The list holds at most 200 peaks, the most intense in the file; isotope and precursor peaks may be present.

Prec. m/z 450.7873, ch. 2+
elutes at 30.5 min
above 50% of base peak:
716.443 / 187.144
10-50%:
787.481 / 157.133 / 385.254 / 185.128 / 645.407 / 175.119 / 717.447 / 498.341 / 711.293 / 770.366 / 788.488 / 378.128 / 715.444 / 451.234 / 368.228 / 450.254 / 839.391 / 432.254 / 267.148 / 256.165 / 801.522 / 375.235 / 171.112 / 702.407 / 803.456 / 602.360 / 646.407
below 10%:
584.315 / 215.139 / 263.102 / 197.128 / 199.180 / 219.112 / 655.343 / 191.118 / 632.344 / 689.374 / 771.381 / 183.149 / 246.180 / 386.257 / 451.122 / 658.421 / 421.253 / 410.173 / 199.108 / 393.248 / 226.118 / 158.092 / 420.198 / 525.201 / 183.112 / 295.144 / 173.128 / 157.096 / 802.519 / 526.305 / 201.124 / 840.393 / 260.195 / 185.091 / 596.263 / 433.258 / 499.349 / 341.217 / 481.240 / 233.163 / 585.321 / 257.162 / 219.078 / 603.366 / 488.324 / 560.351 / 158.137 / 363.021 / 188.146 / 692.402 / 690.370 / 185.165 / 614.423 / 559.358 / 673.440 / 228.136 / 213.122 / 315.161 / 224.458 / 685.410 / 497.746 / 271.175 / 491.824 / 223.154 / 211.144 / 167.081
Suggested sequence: LAAFIPLR, 99%
Modifications: none; Calculated monoisotopic mass: 899.5593 Da; Mass error: +0.9 ppm; Cleavages seen: 6 of 7; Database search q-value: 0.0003; Precursor neutral mass: 899.560 Da; Residues the ladder does not order: P6-L7
Interpreted peaks:
175.119	y1 +R
385.254	y3 +PL
498.341	y4 +I
645.407	y5 +F
716.443	y6 +A
787.481	y7 +A
185.128	b2 +LA
256.165	b3 +A
158.092	y1-NH3
271.175	y2-NH3
368.228	y3-NH3
157.133	a2
183.149	internal IP-CO
191.118	internal AF-CO
211.144	internal IP
219.112	internal AF
158.137	a2 isotope
386.257	y3 isotope
499.349	y4 isotope
646.407	y5 isotope
717.447	y6 isotope
788.488	y7 isotope

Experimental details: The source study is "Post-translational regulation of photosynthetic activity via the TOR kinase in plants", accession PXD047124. Sampled organism(s): Nicotiana benthamiana. The study asks how TOR kinase regulates the chloroplast ppGpp synthase RSH3. Proteomic runs in Nicotiana benthamiana leaves test proximity labelling of proteins by TurboID-LST8 against a TurboID-YFP control (with or without co-expressed RSH3-GFP, 30 min or 2 h biotin). They also map phosphosites on immunoprecipitated RSH3 N-terminal region-GFP after TOR inhibition with AZD-8055 or a mock control. Experimental condition: material: leaf; treatment: biotin labelling; extract: streptavidin enrichment of biotinylated proteins. Proteolysis: trypsin. Spectra from Q Exactive, fragmentation method HCD.